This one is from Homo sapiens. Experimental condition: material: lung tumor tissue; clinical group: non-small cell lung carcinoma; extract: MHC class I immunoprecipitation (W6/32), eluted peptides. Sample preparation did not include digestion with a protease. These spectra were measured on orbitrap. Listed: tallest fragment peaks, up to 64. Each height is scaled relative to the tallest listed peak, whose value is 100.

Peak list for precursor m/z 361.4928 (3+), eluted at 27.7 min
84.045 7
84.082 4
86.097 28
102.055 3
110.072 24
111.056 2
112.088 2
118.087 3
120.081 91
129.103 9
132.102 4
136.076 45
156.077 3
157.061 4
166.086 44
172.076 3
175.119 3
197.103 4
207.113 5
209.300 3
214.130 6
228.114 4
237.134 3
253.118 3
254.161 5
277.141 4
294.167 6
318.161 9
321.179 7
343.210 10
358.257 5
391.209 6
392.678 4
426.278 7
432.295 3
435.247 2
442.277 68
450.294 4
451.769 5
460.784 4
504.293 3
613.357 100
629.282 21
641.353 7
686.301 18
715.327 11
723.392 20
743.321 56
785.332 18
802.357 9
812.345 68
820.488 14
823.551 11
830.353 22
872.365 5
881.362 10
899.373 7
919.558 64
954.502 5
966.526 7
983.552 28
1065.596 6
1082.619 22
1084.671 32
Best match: HRYGDGGSSF (prob. 0.99)
PTMs: none
Formula: C46H63N15O16
Calculated mass: 1081.4577 Da
Error: -1.1 ppm
Intensity explained: 42%
Backbone bonds with an ion: 6 of 9
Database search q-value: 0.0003
Source protein: Heterogeneous nuclear ribonucleoprotein H2 (HNRNPH2, P55795)
Protein positions: 274-283
Measured neutral mass: 1081.457 Da
Fragment assignments: y1 +F (166.086) | y2 +S (253.118) | b2 +HR (294.167) | b5 +YGD (629.282) | b6 +G (686.301) | b7 +G (743.321) | b8 +S (830.353) | b2-NH3 (277.141) | b8-H2O (812.345) | b9-H2O (899.373) | a7 (715.327) | a8 (802.357) | imm(H) (110.072) | imm(R-NH3) (112.088) | imm(F) (120.081) | imm(Y) (136.076)